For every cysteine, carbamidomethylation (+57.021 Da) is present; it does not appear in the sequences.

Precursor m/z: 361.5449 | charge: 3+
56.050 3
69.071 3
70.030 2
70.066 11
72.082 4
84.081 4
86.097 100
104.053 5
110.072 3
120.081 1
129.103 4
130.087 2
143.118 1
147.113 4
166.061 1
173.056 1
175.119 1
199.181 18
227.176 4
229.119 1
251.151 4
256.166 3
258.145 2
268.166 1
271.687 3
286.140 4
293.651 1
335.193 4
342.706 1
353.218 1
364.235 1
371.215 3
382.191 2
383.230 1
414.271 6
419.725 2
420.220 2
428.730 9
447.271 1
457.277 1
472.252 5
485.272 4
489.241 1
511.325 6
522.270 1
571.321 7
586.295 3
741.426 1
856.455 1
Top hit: ILN(+0.98)GIVHSTK
Chance of being right: 0.99
PTMs: deamidation on N3
Precursor mass error: -0.3 ppm
Cleavages seen: 8 of 9
Protein match: Small subunit ribosomal protein S11 (CNAG_00672, J9VHE4)
Measured neutral mass: 1081.613 Da
Fragment annotation:
immonium L/I 86.10
a2 199.18
y8^2+ 428.73
y5 571.32
y4 472.25
y3 335.19
y9^2+ 485.27
immonium K-NH3 84.08
b2 227.18
y1-H2O 129.10
internal-LN(+0.98)G 286.14
y1 147.11
immonium V 72.08
y7^2+ 371.22
immonium H 110.07
y8-H2O^2+ 419.73
y8-NH3^2+ 420.22
y1-NH3 130.09
internal-N(+0.98)G 173.06
y6^2+ 342.71
y7 741.43
internal-LN(+0.98) 229.12
y8 856.46

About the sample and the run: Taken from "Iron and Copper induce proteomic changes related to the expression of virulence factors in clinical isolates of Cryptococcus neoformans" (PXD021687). The sample comes from Cryptococcus neoformans VNI. Sample details: strain: clinical isolate 2807 (VNI); material: cytoplasmic protein extract of yeast cells; medium: minimal medium. The peptides come from proteins digested with trypsin. Acquired on Q Exactive HF.